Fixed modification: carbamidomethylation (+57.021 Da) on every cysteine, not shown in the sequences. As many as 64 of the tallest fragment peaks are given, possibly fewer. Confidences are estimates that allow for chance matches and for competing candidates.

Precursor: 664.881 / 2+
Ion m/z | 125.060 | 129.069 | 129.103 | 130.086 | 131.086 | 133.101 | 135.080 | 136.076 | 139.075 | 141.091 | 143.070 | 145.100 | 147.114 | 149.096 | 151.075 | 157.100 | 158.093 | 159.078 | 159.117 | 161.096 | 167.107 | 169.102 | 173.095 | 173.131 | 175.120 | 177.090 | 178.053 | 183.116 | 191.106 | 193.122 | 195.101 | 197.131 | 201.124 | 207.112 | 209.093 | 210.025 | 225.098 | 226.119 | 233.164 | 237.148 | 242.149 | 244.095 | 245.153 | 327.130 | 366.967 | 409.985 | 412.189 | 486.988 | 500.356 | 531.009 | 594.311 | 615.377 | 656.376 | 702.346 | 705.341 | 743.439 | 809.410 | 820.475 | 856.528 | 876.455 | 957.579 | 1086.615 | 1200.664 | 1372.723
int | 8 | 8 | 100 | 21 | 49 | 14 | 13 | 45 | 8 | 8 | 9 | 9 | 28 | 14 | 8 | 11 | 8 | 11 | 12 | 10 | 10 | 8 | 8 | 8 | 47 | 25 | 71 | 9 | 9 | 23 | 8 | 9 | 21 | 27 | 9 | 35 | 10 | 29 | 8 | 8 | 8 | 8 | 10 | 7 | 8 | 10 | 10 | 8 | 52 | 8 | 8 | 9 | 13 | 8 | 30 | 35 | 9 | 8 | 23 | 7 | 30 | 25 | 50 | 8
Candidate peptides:
- KNETIQDVLIR, probability 99%
Mods: none; Elemental formula: C57H101N17O19; Cleavages seen: 8 of 10; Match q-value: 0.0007; Protein match: RCR-type E3 ubiquitin transferase (DDB_G0284853, Q54P29); Residues: 1482-1492; Organism: Dictyostelium discoideum; Stretches of unproven order: V8-I10
What each peak is: 158.09 y1-NH3, 175.12 y1, 226.12 b2-NH3, 500.36 y4, 615.38 y5, 656.38 p-NH3²⁺, 743.44 y6, 856.53 y7, 957.58 y8, 1086.62 y9, 1200.66 y10

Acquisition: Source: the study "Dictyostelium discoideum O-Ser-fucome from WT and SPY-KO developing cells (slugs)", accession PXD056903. Species sampled: Dictyostelium discoideum. Conditions of this sample: strain: AX3; genotype: wild type; treatment: immunoprecipitation with anti-O-Ser-fucose antibody; extract: anti-FOS immunoprecipitate. Enzymatic digestion was performed using trypsin. The mass spectrometer used was Q Exactive Plus, with HCD as the fragmentation method.